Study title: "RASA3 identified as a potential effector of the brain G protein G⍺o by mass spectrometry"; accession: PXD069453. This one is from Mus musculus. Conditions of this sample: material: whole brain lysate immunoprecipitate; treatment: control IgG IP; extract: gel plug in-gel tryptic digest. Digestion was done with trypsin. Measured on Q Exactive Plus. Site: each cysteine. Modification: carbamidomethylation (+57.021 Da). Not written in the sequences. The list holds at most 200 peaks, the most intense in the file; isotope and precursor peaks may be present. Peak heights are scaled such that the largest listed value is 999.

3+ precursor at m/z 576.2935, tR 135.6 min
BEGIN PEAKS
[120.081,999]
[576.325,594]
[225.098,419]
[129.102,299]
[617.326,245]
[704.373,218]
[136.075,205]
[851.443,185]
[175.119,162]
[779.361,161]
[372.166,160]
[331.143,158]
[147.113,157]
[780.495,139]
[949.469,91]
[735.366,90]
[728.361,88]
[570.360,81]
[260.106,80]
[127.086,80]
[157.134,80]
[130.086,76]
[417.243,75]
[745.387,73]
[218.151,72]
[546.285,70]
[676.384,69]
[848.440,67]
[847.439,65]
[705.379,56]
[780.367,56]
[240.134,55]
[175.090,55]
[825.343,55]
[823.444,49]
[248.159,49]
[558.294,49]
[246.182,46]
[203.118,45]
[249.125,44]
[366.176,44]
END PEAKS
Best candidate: KWEFIFMQAEAQAK
Probability correct: 0.99
Could also be: nothing close
Mods: none
Calculated monoisotopic mass: 1725.8549 Da
Mass error: +2.2 ppm
Backbone bonds with an ion: 8 of 13
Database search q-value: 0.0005
Protein: Regulator of G-protein signaling 7 (Rgs7, O54829)
Observed mass: 1725.859 Da
Order not fixed by the main ion series: K1-I5, A11-Q12
Fragment ions:
- 120.08: Imm-F
- 129.10: y1-H2O
- 130.09: y1-NH3
- 147.11: y1
- 218.15: y2
- 260.11: internal MQ
- 331.14: internal MQA
- 417.24: y4
- 546.29: y5
- 617.33: y6
- 676.38: a5
- 704.37: b5
- 705.38: b5 iso1
- 728.36: y7-NH3
- 745.39: y7
- 823.44: a6
- 851.44: b6